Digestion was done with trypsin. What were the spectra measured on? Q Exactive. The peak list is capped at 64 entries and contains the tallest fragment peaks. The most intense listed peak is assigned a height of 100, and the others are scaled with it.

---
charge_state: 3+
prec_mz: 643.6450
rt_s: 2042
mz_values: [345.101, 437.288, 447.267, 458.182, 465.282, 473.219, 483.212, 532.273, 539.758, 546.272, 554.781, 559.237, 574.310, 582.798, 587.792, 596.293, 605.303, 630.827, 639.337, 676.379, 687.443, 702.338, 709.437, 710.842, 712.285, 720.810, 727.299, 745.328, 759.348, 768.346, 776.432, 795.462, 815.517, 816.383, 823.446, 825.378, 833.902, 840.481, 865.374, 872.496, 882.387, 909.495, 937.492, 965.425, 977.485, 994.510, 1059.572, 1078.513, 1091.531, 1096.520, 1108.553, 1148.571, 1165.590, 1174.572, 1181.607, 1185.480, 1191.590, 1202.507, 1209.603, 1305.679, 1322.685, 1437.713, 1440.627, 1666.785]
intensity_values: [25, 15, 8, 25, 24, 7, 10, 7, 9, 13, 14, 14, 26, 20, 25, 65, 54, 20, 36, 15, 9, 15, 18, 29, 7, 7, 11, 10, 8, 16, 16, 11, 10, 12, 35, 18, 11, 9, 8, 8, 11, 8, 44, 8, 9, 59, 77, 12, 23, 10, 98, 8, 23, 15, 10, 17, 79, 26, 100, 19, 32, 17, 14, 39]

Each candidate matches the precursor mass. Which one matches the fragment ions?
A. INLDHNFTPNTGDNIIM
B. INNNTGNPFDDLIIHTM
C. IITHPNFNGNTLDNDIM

Final answer: C, IITHPNFNGNTLDNDIM. Count the b and y ions that match: 3 for A, 2 for B and 13 for C.

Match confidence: 0.99
Ion assignments: 1209.603: b11, 1108.553: b10, 1191.590: b11-H2O, 994.510: b9, 605.303: b11^2, 937.492: b8, 1666.785: b15, 823.446: b7, 1322.685: b12, 710.842: b13-NH3^2, 345.101: DND internal, 465.282: b4, 1091.531: b10-NH3, 825.378: b15-NH3^2, 1437.713: b13, 676.379: b6, 437.288: a4, 554.781: b10^2, 546.272: b10-NH3^2, 833.902: b15^2, 1181.607: a11, 977.485: b9-NH3, 447.267: b4-H2O, 909.495: a8